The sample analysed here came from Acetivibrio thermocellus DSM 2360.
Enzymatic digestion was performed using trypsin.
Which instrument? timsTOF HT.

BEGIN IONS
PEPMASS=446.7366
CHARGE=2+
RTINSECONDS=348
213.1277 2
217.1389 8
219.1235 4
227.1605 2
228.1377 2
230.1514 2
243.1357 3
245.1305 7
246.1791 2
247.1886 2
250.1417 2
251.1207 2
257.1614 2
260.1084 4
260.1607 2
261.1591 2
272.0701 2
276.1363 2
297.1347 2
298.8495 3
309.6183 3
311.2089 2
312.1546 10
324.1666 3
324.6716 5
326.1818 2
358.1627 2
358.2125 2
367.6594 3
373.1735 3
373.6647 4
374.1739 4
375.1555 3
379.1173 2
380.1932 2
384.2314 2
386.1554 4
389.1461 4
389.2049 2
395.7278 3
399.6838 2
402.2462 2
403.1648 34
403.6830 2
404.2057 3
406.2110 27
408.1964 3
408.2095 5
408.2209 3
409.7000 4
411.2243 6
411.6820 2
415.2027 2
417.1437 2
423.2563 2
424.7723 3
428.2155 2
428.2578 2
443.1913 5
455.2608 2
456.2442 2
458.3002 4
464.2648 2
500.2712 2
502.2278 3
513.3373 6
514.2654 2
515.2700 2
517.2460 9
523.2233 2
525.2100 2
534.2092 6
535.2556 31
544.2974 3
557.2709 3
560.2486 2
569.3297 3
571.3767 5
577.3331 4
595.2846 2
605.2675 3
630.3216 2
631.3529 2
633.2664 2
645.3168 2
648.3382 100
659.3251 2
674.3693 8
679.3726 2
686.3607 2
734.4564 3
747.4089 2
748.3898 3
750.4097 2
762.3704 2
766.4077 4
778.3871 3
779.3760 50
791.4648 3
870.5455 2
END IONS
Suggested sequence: LMLEC[Carbamidomethyl]VK [strong]
PTMs: carbamidomethylation on C5; Calculated monoisotopic mass: 891.4558 Da; Precursor error: +3.2 ppm; Explained intensity: 54%; Backbone bonds with an ion: 5 of 6; Measured neutral mass: 891.459 Da; Order not fixed by the main ion series: V6-K7
Explained peaks: [(246.1791, "y2 +VK"), (406.2110, "y3 +C[Carbamidomethyl]"), (535.2556, "y4 +E"), (648.3382, "y5 +L"), (324.6716, "y5^2"), (779.3760, "y6 +M"), (245.1305, "b2 +LM"), (358.2125, "b3 +L"), (517.2460, "y4-H2O"), (630.3216, "y5-H2O"), (217.1389, "a2"), (374.1739, "int. MLE"), (389.1461, "int. EC[Carbamidomethyl]V"), (403.1648, "int. LEC[Carbamidomethyl]"), (502.2278, "int. LEC[Carbamidomethyl]V")]